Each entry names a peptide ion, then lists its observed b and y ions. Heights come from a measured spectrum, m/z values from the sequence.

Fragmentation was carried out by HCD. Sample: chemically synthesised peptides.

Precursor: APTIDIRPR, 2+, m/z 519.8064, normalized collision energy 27
169.10 10 b2
175.12 10 y1
270.14 11 b3
271.18 45 y4^2+
272.17 14 y2
328.70 2 y5^2+
383.23 3 b4
385.24 6 y6^2+
428.27 4 y3
435.76 15 y7^2+
484.29 54 y8^2+
498.26 73 b5
541.36 100 y4
656.38 17 y5
767.44 7 b7
769.47 6 y6
864.49 3 b8
870.52 16 y7

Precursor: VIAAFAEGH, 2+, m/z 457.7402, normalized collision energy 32
156.08 100 y1
213.10 28 y2
213.16 20 b2
284.20 8 b3
342.14 14 y3
413.18 12 y4
560.25 12 y5
631.28 8 y6
702.32 33 y7

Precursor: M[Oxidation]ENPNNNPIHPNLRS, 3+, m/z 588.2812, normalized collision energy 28
277.09 30 b2
293.67 2 y5^2+
362.20 7 y6^2+
391.13 23 b3
467.27 15 y8^2+
524.29 7 y9^2+
581.31 7 y10^2+
586.33 40 y5
589.26 1 b10^2+
638.33 9 y11^2+
686.86 100 y12^2+
723.39 18 y6
743.88 33 y13^2+
808.40 4 y14^2+
830.31 3 b7
836.47 2 y7
933.53 9 y8
1047.57 2 y9
1161.61 1 y10

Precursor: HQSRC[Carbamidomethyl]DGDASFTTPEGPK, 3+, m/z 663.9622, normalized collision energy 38
147.11 23 y1
244.17 39 y2
266.12 22 b2
301.19 95 y3
392.66 21 b6^2+
421.17 2 b7^2+
430.23 10 y4
478.69 51 b8^2+
482.24 9 y9^2+
514.20 18 b9^2+
527.28 100 y5
557.72 35 b10^2+
628.33 23 y6
631.25 5 b11^2+
681.78 3 b12^2+
729.38 25 y7
732.30 2 b13^2+
784.32 9 b6
862.88 7 y16^2+
876.45 12 y8
926.91 10 y17^2+
956.36 29 b8
963.48 9 y9
1027.40 6 b9
1034.52 6 y10
1114.43 6 b10
1206.56 5 y12

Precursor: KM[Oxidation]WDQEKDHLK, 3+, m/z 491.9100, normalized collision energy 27
147.11 38 y1
260.20 16 y2
276.14 6 b2
320.69 7 y5^2+
385.21 3 y6^2+
397.26 21 y3
449.24 21 y7^2+
462.22 4 b3
506.76 6 y8^2+
512.28 17 y4
539.24 23 b8^2+
577.24 28 b4
599.80 33 y9^2+
607.77 37 b9^2+
640.38 15 y5
664.31 71 b10^2+
673.31 100 y10^2+
705.30 6 b5
769.42 10 y6
834.35 7 b6
897.48 3 y7
1012.51 4 y8